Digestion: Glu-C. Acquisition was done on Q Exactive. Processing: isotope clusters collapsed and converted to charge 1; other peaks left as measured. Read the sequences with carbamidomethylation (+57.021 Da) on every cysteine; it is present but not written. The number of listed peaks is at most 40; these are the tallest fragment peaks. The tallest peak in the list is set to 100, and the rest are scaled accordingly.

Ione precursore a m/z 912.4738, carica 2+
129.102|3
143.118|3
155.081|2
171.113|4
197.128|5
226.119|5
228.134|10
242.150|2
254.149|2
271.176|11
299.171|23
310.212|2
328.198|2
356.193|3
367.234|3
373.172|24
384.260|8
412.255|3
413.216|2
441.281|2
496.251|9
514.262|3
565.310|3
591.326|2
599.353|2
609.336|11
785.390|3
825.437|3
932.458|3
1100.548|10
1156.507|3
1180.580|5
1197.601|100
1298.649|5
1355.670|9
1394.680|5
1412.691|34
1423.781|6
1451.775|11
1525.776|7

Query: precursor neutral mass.
Evaluating 2 × (m/z − 1.00728) gives 1822.933 Da.

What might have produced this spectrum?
{"GIGAIGGTPPAFNRAAPGAE": "almost certain"}

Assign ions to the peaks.
a2	143.118
PG internal	155.081
b2	171.113
APG internal	226.119
b3	228.134
IGA internal	242.150
a4	271.176
b4	299.171
y4	373.172
a5	384.260
b5	412.255
PPAF internal	413.216
b8-H2O	609.336
y8	785.390
y9	932.458
y11	1100.548
y12-NH3	1180.580
y12	1197.601
y13	1298.649
y14	1355.670
y15-H2O	1394.680
y15	1412.691
a16	1423.781
b16	1451.775
y16	1525.776

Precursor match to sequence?
theoretical_mz=912.4736; error=+0.2 ppm.

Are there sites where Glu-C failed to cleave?
No missed sites.